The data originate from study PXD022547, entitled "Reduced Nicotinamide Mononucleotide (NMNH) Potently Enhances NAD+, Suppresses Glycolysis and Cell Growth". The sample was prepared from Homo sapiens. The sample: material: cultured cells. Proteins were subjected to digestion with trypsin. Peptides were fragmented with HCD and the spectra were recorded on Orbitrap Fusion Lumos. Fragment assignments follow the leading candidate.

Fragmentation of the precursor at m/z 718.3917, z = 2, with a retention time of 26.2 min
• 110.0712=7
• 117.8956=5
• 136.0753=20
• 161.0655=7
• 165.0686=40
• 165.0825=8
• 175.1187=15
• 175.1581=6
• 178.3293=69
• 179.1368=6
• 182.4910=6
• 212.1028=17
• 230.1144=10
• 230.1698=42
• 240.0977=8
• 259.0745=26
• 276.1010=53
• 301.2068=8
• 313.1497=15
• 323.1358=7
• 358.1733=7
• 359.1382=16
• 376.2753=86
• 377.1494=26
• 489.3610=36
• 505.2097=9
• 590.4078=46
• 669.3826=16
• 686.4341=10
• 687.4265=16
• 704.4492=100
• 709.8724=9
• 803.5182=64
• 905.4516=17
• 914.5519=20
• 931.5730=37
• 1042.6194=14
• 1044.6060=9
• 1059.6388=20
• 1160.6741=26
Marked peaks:
  704.4492 y4
  376.2753 y1
  803.5182 y5
  276.1010 b2
  590.4078 y3
  230.1698 tag ion
  931.5730 y6
  489.3610 y2
  1160.6741 y8
  377.1494 b3
  259.0745 b2-17
  1059.6388 y7
  914.5519 y6-17
  212.1028 b2-64
  359.1382 b3-18
  687.4265 y4-17
  313.1497 b3-64
  1042.6194 y7-17
  230.1144 internal QT
  686.4341 y4-18
  709.8724 parent-17(2+)
  505.2097 b4
  358.1733 internal QTQ
ID: M[Oxidation]QTQQVNTLK[TMT6plex], 0.99
Modified residues: oxidation on M1 and a TMT 6/10/11-plex tag on K10 | Elemental formula: C57[13C]4H107N16[15N]O20S | Theoretical neutral mass: 1434.7704 Da | Mass error: -1.0 ppm | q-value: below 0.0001 | Species: Homo sapiens | Measured neutral mass: 1434.769 Da | Residues whose order the peaks leave open: M1-Q2